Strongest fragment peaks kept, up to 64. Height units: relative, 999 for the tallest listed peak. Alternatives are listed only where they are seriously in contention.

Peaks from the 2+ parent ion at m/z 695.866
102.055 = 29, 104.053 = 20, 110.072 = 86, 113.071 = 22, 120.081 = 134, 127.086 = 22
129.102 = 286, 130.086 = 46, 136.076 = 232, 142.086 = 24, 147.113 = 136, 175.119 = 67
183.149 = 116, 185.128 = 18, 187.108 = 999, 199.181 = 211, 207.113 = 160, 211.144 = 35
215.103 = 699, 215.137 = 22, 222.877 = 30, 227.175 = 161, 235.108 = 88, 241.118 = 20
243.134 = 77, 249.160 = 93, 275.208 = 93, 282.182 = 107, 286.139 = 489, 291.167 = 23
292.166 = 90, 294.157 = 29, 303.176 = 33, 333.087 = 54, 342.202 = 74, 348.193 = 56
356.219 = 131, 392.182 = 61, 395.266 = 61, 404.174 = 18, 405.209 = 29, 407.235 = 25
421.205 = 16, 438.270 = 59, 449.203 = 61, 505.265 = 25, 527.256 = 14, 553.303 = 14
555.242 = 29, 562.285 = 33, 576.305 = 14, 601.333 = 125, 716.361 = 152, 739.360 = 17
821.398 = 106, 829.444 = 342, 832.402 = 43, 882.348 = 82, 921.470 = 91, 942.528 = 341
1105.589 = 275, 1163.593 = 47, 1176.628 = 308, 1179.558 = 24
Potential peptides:
- DVAYLLDYYKK: 99%
Chemical formula: C67H99N13O19 | Calculated monoisotopic mass: 1389.7180 Da | Intensity explained: 76% | Protein: Uncharacterized protein (NVIE_018820, A0A060HKX6) | Location: 119-129 | Residues the ladder does not order: D1-V2
Annotation:
129.102: y1-H2O
130.086: y1-NH3
136.076: Imm-Y
147.113: y1
187.108: a2
199.181: int. LL-CO
207.113: int. AY-CO
215.103: b2
227.175: int. LL
235.108: int. AY
275.208: y2
286.139: b3
292.166: int. YK
342.202: int. LLD
348.193: int. AYL
392.182: int. LDY
421.205: a4
438.270: y3
449.203: b4
505.265: int. YLLD
553.303: y8^2+
555.242: int. LDYY
562.285: b5
601.333: y4
716.361: y5
829.444: y6
942.528: y7
1105.589: y8
1176.628: y9

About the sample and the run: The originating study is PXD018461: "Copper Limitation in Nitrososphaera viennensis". Biological source: Nitrososphaera viennensis EN76. Experimental condition: strain: EN76; material: cells; treatment: copper limitation (TETA chelator); time: 13 days; extract: TRIzol protein extract. Digestion: trypsin. Mass spectrometer: Q Exactive Plus. Fragment peaks have been charge-reduced to 1+ wherever their charge could be determined.